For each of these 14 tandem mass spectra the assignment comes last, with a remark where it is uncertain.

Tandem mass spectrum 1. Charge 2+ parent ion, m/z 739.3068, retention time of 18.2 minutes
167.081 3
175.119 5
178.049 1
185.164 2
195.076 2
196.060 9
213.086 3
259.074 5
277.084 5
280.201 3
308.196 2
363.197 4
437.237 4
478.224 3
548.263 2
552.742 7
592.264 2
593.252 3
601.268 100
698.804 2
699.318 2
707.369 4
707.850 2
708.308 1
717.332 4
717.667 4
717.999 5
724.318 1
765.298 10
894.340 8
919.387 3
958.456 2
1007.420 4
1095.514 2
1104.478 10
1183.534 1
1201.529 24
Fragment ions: 175.119 [y1 +R] | 363.197 [y3 +TS] | 478.224 [y4 +D] | 593.252 [y5 +D] | 765.298 [y7 +GD] | 894.340 [y8 +E] | 1007.420 [y9 +L] | 1104.478 [y10 +P] | 552.742 [y10(2+)] | 1201.529 [y11 +P] | 601.268 [y11(2+)] | 277.084 [b2 +EM(+15.99)] | 592.264 [y11-18(2+)] | 213.086 [b2-64] | 259.074 [b2-18] | 308.196 [int PPL] | 437.237 [int PPLE]
Interpretation: EM(+15.99)PPLEGDDDTSR
Match confidence: firm
Chemical formula: C58H92N16O27S
Mass error: -3.3 ppm
Matched intensity: 78%
Bonds covered: 9 of 12
Measured neutral mass: 1476.599 Da

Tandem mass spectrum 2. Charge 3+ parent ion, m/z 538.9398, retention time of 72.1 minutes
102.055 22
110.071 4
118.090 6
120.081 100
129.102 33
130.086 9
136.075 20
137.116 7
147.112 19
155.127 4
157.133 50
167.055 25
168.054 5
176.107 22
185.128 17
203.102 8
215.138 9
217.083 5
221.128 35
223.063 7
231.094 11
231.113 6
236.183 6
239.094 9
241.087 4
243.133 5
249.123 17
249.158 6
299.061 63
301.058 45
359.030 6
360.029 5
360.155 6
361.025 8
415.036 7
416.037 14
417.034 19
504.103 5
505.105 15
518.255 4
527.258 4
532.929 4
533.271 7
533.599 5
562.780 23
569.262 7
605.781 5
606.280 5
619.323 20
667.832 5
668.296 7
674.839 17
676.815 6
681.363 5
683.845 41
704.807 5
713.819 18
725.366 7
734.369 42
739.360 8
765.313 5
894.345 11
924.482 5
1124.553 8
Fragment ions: 147.112 [y1 +K] | 924.482 [y7] | 527.258 [y8(2+) +E] | 1124.553 [y9 +A] | 562.780 [y9(2+)] | 619.323 [y10(2+) +L] | 683.845 [y11(2+) +E] | 734.369 [y12(2+) +T] | 249.123 [b2 +FT] | 129.102 [y1-18] | 130.086 [y1-17] | 518.255 [y8-18(2+)] | 674.839 [y11-18(2+)] | 725.366 [y12-18(2+)] | 231.113 [b2-18] | 360.155 [b3-18] | 221.128 [a2] | 532.929 [precursor-18(3+)] | 157.133 [int LA-28] | 185.128 [int LA] | 215.138 [int EL-28] | 243.133 [int EL] | 102.055 [immonium E] | 120.081 [immonium F] | 136.075 [immonium Y]
Interpretation: FTELAEDKENYKK
Match confidence: firm
Chemical formula: C72H111N17O25
Mass error: +2.4 ppm
Matched intensity: 56%
Bonds covered: 7 of 12
Measured neutral mass: 1613.798 Da

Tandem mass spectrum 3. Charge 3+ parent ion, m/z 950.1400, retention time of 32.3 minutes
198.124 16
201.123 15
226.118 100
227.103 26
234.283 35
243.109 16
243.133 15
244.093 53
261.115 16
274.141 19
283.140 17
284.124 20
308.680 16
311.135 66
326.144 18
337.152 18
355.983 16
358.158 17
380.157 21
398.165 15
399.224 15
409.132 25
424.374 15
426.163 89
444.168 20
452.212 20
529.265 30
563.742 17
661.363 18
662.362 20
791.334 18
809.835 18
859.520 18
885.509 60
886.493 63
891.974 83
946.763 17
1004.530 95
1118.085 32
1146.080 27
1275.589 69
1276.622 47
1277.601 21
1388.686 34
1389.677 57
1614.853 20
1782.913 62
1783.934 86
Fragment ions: 661.363 [y5] | 1275.589 [y11] | 1388.686 [y12 +L] | 1614.853 [y14 +LL] | 1782.913 [y16 +PA] | 891.974 [y16(2+)] | 1004.530 [y18(2+) +PQ] | 1146.080 [y21(2+) +GPE] | 444.168 [b4] | 311.135 [b3-18] | 426.163 [b4-18] | 284.124 [int GPE] | 452.212 [int PEPQ] | 662.362 [y5 M+1]
Interpretation: EAQDLGPEPQPALLLGQQEGDRTKEQ with an M+1 precursor
Match confidence: good
Chemical formula: C120H195N35O45
Matched intensity: 39%
Bonds covered: 8 of 25
Measured neutral mass: 2847.398 Da (M+1 peak)

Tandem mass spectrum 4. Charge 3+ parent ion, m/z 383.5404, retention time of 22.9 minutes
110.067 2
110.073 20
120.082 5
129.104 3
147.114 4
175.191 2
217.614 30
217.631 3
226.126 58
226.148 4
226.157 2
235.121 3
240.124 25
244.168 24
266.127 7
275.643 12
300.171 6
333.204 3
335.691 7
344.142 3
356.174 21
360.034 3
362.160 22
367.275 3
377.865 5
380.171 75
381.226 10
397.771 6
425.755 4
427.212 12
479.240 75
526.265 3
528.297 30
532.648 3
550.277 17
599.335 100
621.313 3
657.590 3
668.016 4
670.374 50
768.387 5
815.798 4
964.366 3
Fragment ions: 147.114 [y1 +K] | 244.168 [y2 +P] | 381.226 [y3 +H] | 528.297 [y4 +F] | 599.335 [y5 +A] | 300.171 [y5(2+)] | 670.374 [y6 +A] | 335.691 [y6(2+)] | 266.127 [b2 +HQ] | 380.171 [b3 +N] | 479.240 [b4 +V] | 240.124 [b4(2+)] | 550.277 [b5 +A] | 275.643 [b5(2+)] | 621.313 [b6 +A] | 768.387 [b7 +F] | 129.104 [y1-18] | 226.157 [y2-18] | 362.160 [b3-18] | 377.865 [precursor-17(3+)] | 235.121 [int HP] | 356.174 [int AFH] | 427.212 [int AAFH] | 110.073 [immonium H] | 120.082 [immonium F]
Interpretation: HQNVAAFHPK
Match confidence: firm
Chemical formula: C52H77N17O13
Mass error: +9.3 ppm
Matched intensity: 80%
Bonds covered: 8 of 9
Measured neutral mass: 1147.599 Da

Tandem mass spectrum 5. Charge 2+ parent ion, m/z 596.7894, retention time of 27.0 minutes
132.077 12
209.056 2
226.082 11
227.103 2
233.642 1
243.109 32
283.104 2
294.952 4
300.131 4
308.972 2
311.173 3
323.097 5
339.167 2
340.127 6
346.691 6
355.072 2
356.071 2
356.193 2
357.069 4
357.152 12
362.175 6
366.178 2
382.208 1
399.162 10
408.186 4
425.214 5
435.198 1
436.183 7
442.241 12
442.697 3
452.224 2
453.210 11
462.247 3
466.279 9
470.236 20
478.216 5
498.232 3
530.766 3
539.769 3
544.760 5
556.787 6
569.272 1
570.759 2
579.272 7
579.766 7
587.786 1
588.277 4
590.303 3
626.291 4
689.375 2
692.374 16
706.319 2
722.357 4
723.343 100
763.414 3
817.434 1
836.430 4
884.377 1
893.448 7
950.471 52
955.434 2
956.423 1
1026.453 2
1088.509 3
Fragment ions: 399.162 [y3 +HQN(+0.98)] | 498.232 [y4 +V] | 569.272 [y5 +A] | 626.291 [y6 +G] | 723.343 [y7 +P] | 362.175 [y7(2+)] | 836.430 [y8 +L] | 893.448 [y9 +G] | 950.471 [y10 +G] | 539.769 [y11(2+) +Q] | 243.109 [b2 +NQ] | 300.131 [b3 +G] | 357.152 [b4 +G] | 470.236 [b5 +L] | 706.319 [y7-17] | 226.082 [b2-17] | 283.104 [b3-17] | 340.127 [b4-17] | 452.224 [b5-18] | 453.210 [b5-17] | 442.241 [a5] | 587.786 [precursor-18(2+)] | 588.277 [precursor-17(2+)] | 356.193 [int QGGL] | 462.247 [int PGAVH] | 590.303 [int PGAVHQ]
Interpretation: NQGGLPGAVHQN(+0.98)
Match confidence: tentative
Other candidates: NQGGLPGAVHQ(+0.98)N - tentative
Positional isomers that this scan does not fully resolve.
Measured neutral mass: 1191.564 Da

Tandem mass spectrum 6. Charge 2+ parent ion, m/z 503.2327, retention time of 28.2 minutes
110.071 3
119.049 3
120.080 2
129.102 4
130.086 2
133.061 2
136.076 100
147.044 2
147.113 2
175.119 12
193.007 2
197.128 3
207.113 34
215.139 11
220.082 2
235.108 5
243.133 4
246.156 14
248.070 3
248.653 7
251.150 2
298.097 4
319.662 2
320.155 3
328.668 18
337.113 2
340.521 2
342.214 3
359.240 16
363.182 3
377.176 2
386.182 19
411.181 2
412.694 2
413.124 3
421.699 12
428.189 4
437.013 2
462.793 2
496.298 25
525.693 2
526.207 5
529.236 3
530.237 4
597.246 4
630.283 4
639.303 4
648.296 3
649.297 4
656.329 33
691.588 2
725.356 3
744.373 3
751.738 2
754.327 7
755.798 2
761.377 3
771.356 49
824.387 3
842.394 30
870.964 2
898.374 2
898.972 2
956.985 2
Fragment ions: 175.119 [y1 +R] | 246.156 [y2 +A] | 359.240 [y3 +L] | 496.298 [y4 +H] | 248.653 [y4(2+)] | 656.329 [y5 +C(+57.02)] | 328.668 [y5(2+)] | 771.356 [y6 +N(+0.98)] | 386.182 [y6(2+)] | 842.394 [y7 +A] | 421.699 [y7(2+)] | 235.108 [b2 +YA] | 342.214 [y3-17] | 639.303 [y5-17] | 320.155 [y5-17(2+)] | 754.327 [y6-17] | 207.113 [a2] | 251.150 [int HL] | 298.097 [int C(+57.02)H] | 411.181 [int C(+57.02)HL] | 413.124 [int N(+0.98)C(+57.02)H] | 526.207 [int N(+0.98)C(+57.02)HL] | 110.071 [immonium H] | 136.076 [immonium Y]
Interpretation: YAN(+0.98)C(+57.02)HLAR
Match confidence: firm
Chemical formula: C42H64N14O13S
Mass error: +1.0 ppm
Matched intensity: 79%
Bonds covered: 7 of 7
Measured neutral mass: 1004.451 Da

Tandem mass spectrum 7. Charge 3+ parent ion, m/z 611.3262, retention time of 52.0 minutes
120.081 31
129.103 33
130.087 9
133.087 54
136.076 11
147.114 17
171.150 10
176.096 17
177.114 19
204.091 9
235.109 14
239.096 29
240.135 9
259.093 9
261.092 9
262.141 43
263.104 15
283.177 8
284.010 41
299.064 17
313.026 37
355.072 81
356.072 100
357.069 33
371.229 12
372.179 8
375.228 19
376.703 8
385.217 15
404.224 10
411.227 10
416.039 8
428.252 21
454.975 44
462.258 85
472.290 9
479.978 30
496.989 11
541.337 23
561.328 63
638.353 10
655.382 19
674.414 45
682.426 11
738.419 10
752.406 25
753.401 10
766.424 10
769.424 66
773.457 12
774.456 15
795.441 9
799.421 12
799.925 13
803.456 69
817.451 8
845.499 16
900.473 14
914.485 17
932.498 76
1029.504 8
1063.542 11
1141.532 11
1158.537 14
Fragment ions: 147.114 [y1 +K] | 262.141 [y2 +D] | 375.228 [y3 +I] | 462.258 [y4 +S] | 561.328 [y5 +V] | 674.414 [y6 +L] | 803.456 [y7 +E] | 932.498 [y8 +E] | 1063.542 [y9 +M] | 371.229 [b3 +KEL] | 428.252 [b4 +G] | 541.337 [b5 +L] | 655.382 [b6 +N] | 769.424 [b7 +N] | 385.217 [b7(2+)] | 900.473 [b8 +M] | 1029.504 [b9 +E] | 129.103 [y1-18] | 130.087 [y1-17] | 914.485 [y8-18] | 240.135 [b2-18] | 177.114 [b3-18(2+)] | 411.227 [b4-17] | 638.353 [b6-17] | 752.406 [b7-17] | 376.703 [b7-17(2+)] | 1141.532 [b10-17] | 259.093 [int EE] | 261.092 [int ME] | 372.179 [int EEL]
Interpretation: KELGLNNMEELVSIDK
Match confidence: firm
Chemical formula: C78H134N20O28S
Mass error: +9.3 ppm
Matched intensity: 51%
Bonds covered: 13 of 15
Measured neutral mass: 1830.957 Da

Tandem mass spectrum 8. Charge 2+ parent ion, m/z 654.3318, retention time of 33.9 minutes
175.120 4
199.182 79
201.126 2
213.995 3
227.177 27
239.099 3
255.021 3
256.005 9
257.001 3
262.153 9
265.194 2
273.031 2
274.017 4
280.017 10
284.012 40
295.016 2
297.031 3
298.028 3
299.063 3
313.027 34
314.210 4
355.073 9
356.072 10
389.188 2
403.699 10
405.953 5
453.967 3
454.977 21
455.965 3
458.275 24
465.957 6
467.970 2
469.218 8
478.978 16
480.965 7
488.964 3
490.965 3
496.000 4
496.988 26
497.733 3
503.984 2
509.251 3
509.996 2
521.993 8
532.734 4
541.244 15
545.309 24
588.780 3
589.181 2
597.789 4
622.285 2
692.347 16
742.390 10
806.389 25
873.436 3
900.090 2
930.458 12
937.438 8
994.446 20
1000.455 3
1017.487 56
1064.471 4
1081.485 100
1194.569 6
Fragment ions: 175.120 [y1 +R] | 262.153 [y2 +S] | 458.275 [y4 +PV] | 545.309 [y5 +S] | 692.347 [y6 +M(+15.99)] | 806.389 [y7 +N] | 403.699 [y7(2+)] | 937.438 [y8 +M] | 469.218 [y8(2+)] | 994.446 [y9 +G] | 497.733 [y9(2+)] | 1081.485 [y10 +S] | 541.244 [y10(2+)] | 1194.569 [y11 +I] | 597.789 [y11(2+)] | 227.177 [b2 +II] | 314.210 [b3 +S] | 742.390 [y7-64] | 873.436 [y8-64] | 930.458 [y9-64] | 1017.487 [y10-64] | 532.734 [y10-17(2+)] | 588.780 [y11-18(2+)] | 199.182 [a2] | 201.126 [int IS] | 389.188 [int ISGM]
Interpretation: IISGMNM(+15.99)SPVSR
Match confidence: firm
Chemical formula: C53H94N16O18S2
Mass error: +8.9 ppm
Matched intensity: 64%
Bonds covered: 10 of 11
Measured neutral mass: 1306.649 Da

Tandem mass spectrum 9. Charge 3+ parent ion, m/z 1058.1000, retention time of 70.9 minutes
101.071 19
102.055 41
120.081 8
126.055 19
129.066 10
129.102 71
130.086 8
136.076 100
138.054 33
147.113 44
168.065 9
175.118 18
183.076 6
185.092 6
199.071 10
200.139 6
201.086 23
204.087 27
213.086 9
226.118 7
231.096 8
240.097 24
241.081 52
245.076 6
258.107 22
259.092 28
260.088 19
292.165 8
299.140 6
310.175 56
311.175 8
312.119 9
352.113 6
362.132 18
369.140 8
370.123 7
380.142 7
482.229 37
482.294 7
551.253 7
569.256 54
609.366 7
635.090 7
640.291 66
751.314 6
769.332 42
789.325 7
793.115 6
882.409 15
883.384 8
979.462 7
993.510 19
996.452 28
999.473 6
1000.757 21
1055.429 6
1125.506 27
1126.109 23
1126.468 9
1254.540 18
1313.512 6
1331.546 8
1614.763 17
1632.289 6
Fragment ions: 147.113 [y1 +K] | 310.175 [y2 +Y] | 482.229 [y4 +GD] | 569.256 [y5 +S] | 640.291 [y6 +A] | 769.332 [y7 +E] | 882.409 [y8 +L] | 996.452 [y9 +N] | 1125.506 [y10 +E] | 1254.540 [y11 +E] | 380.142 [b3 +ESY] | 1331.546 [b11] | 129.102 [y1-18] | 130.086 [y1-17] | 292.165 [y2-18] | 551.253 [y5-18] | 751.314 [y7-18] | 199.071 [b2-18] | 362.132 [b3-18] | 883.384 [b7-18] | 1055.429 [b9-18] | 1313.512 [b11-18] | 102.055 [a1] | 183.076 [int EA-18] | 201.086 [int EA] | 213.086 [int TE-18] | 231.096 [int TE] | 240.097 [int EQ-18] | 241.081 [int EE-18] | 245.076 [int DE] | 258.107 [int EQ] | 259.092 [int EE] | 260.088 [int SGD] | 101.071 [immonium Q] | 136.076 [immonium Y]
Interpretation: ESYYKTEGDEEAEEEQEENLEASGDYK with an M+1 precursor
Match confidence: fair
Other candidates: ESYYKTEGDEEAEEEQ(+0.98)EENLEASGDYK - speculative
Deamidation and a 13C precursor both add about 1 Da.
Measured neutral mass: 3171.278 Da (M+1 peak)

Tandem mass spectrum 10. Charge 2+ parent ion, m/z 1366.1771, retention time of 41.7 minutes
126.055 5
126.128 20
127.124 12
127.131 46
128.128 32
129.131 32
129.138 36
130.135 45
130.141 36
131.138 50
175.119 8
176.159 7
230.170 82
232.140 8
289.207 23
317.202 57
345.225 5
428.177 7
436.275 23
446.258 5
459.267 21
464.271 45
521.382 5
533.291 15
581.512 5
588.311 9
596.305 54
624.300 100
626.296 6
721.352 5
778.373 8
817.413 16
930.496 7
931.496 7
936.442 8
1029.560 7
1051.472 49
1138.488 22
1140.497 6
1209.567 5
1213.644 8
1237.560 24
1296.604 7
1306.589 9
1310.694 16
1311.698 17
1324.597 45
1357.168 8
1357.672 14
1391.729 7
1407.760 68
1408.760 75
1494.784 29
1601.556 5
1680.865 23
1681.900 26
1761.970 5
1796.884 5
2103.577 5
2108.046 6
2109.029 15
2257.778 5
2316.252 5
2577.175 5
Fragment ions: 175.119 [y1 +R] | 232.140 [y2 +G] | 345.225 [y3 +L] | 459.267 [y4 +N] | 588.311 [y5 +E] | 817.413 [y7 +TQ] | 930.496 [y8 +I] | 1029.560 [y9 +V] | 1213.644 [y11 +PS] | 1310.694 [y12 +P] | 1407.760 [y13 +P] | 1494.784 [y14 +S] | 1680.865 [y16 +SV] | 2108.046 [y21] | 936.442 [b9] | 1051.472 [b10 +D] | 1138.488 [b11 +S] | 1237.560 [b12 +V] | 1324.597 [b13 +S] | 1306.589 [b13-18] | 1357.168 [precursor-18(2+)] | 1357.672 [precursor-17(2+)] | 428.177 [int PGGTD] | 931.496 [y8 M+1] | 1311.698 [y12 M+1] | 1408.760 [y13 M+1]
Interpretation: TKSFC(+57.02)PGGTDSVSPPPSVITQENLGR
Match confidence: good
Chemical formula: C116H187N33O41S
Mass error: +4.2 ppm
Matched intensity: 38%
Bonds covered: 16 of 25
Measured neutral mass: 2730.340 Da

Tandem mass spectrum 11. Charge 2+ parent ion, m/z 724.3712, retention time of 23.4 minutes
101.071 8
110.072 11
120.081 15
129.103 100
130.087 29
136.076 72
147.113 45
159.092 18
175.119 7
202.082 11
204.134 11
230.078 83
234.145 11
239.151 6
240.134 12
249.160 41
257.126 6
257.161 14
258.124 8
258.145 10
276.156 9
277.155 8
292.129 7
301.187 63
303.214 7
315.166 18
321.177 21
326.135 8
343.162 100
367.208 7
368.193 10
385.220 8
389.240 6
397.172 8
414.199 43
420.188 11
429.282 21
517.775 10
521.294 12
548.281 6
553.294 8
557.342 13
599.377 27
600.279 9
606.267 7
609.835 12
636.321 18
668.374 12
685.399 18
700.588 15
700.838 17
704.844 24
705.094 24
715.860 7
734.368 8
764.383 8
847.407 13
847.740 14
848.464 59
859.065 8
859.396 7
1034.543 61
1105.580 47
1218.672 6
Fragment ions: 147.113 [y1 +K] | 204.134 [y2 +G] | 301.187 [y3 +P] | 429.282 [y4 +K] | 557.342 [y5 +Q] | 685.399 [y6 +Q] | 848.464 [y7 +Y] | 1034.543 [y8 +W] | 517.775 [y8(2+)] | 1105.580 [y9 +A] | 553.294 [y9(2+)] | 1218.672 [y10 +L] | 609.835 [y10(2+)] | 129.103 [y1-18] | 130.087 [y1-17] | 668.374 [y6-17] | 715.860 [precursor-17(2+)] | 385.220 [int QQK] | 420.188 [int YQQ] | 548.281 [int YQQK] | 606.267 [int WYQQ] | 101.071 [immonium Q] | 136.076 [immonium Y] | 159.092 [immonium W]
Interpretation: (+43.01)-WLAWYQQKPGK
Match confidence: good
Chemical formula: C70H98N18O16
Mass error: -9.0 ppm
Matched intensity: 49%
Bonds covered: 10 of 10
Measured neutral mass: 1446.728 Da

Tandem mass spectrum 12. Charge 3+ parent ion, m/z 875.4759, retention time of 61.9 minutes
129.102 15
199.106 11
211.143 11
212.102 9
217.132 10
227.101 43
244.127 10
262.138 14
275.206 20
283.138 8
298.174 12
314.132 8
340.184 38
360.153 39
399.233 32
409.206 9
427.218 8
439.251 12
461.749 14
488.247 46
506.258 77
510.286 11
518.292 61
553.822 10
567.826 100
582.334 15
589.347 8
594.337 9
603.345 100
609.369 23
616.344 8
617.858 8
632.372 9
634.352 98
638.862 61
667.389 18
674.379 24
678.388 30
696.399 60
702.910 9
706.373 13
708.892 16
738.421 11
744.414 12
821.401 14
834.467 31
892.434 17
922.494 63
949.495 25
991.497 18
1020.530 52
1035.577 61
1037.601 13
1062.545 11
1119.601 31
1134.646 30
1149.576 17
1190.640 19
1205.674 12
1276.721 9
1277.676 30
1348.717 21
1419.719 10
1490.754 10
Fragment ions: 399.233 [b3 +RIE] | 609.369 [b5 +PL] | 696.399 [b6 +S] | 922.494 [b8 +PE] | 461.749 [b8(2+)] | 1035.577 [b9 +L] | 518.292 [b9(2+)] | 1134.646 [b10 +V] | 567.826 [b10(2+)] | 1205.674 [b11 +A] | 603.345 [b11(2+)] | 1276.721 [b12 +A] | 638.862 [b12(2+)] | 674.379 [b13(2+) +A] | 409.206 [y7-17(2+)] | 678.388 [b6-18] | 594.337 [b11-18(2+)] | 708.892 [b14-18(2+)] | 744.414 [b15-18(2+)] | 199.106 [int EP-28] | 211.143 [int PL] | 227.101 [int EP] | 244.127 [int DK] | 298.174 [int PLS] | 314.132 [int SPE] | 340.184 [int IEP] | 360.153 [int PFD] | 427.218 [int EPLS] | 439.251 [int PELV] | 488.247 [int PFDK] | 510.286 [int PELVA]
Interpretation: RIEPLSPELVAAASAVADSLPFDKQ
Match confidence: tentative
Other candidates: KRIEPLSPELVAAASAVADSLPFDK - speculative
More than one sequence is compatible with the scan.
Measured neutral mass: 2623.406 Da

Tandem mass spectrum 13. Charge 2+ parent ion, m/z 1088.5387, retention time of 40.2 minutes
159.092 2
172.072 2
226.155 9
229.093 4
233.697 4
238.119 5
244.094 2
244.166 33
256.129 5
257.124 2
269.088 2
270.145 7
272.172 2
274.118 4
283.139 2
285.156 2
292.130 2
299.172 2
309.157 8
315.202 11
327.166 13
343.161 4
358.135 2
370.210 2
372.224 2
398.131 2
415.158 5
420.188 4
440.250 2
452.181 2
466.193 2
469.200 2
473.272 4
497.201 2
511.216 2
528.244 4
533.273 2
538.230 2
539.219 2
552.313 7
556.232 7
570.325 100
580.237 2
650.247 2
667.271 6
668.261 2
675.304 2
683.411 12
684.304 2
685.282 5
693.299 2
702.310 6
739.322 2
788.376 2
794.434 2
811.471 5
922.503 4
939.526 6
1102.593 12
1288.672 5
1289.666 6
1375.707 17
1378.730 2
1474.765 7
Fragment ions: 244.166 [y2 +PK] | 315.202 [y3 +A] | 473.272 [y5 +GT] | 570.325 [y6 +P] | 683.411 [y7 +L] | 811.471 [y8 +Q] | 939.526 [y9 +Q] | 1102.593 [y10 +Y] | 1288.672 [y11 +W] | 675.304 [b7] | 226.155 [y2-18] | 552.313 [y6-18] | 794.434 [y8-17] | 922.503 [y9-17] | 556.232 [b6-18] | 238.119 [int PGT-18] | 256.129 [int PGT] | 257.124 [int QQ] | 270.145 [int TAP] | 285.156 [int NIG] | 292.130 [int YQ] | 327.166 [int PGTA] | 370.210 [int QQL] | 420.188 [int YQQ] | 533.273 [int YQQL] | 159.092 [immonium W] | 1289.666 [y11 M+1]
Interpretation: SNIGSN(+0.98)TVNWYQQLPGTAPK
Match confidence: tentative
Other candidates: SN(+0.98)IGSNTVNWYQQLPGTAPK - tentative
Positional isomers that this scan does not fully resolve.
Measured neutral mass: 2175.063 Da

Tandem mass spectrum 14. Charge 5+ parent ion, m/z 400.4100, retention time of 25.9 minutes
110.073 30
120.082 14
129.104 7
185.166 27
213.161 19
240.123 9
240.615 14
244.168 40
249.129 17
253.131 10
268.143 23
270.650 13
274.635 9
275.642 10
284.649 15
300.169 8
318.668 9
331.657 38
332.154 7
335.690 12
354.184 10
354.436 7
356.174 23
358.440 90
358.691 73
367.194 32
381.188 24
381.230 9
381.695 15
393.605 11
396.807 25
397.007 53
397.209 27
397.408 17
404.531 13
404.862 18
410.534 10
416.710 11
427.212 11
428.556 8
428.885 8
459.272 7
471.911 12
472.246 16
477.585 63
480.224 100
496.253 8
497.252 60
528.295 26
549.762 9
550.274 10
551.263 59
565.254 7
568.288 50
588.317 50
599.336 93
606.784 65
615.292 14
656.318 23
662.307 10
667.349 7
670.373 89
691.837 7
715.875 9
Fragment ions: 244.168 [y2 +PK] | 381.230 [y3 +H] | 528.295 [y4 +F] | 599.336 [y5 +A] | 300.169 [y5(2+)] | 670.373 [y6 +A] | 335.690 [y6(2+)] | 667.349 [y12(2+)] | 715.875 [y13(2+) +P] | 477.585 [y13(3+)] | 497.252 [b4] | 249.129 [b4(2+)] | 568.288 [b5 +A] | 284.649 [b5(2+)] | 615.292 [b11(2+)] | 410.534 [b11(3+)] | 129.104 [y1-18] | 268.143 [b2-17] | 480.224 [b4-17] | 240.123 [b4-18(2+)] | 240.615 [b4-17(2+)] | 550.274 [b5-18] | 551.263 [b5-17] | 275.642 [b5-18(2+)] | 416.710 [b8-18(2+)] | 549.762 [b10-17(2+)] | 606.784 [b11-17(2+)] | 656.318 [b12-17(2+)] | 691.837 [b13-17(2+)] | 396.807 [precursor-18(5+)] | 397.007 [precursor-17(5+)] | 356.174 [int AFH] | 427.212 [int AAFH] | 662.307 [int PANHQN] | 110.073 [immonium H] | 120.082 [immonium F] | 397.209 [precursor-17(5+) M+1] | 397.408 [precursor-17(5+) M+2]
Interpretation: QRPDAPANHQNVAAFHPK
Match confidence: firm
Chemical formula: C87H132N30O25
Mass error: +7.8 ppm
Matched intensity: 67%
Bonds covered: 9 of 17
Measured neutral mass: 1997.014 Da

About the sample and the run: Biological source: Homo sapiens. Fragment ions were generated by HCD.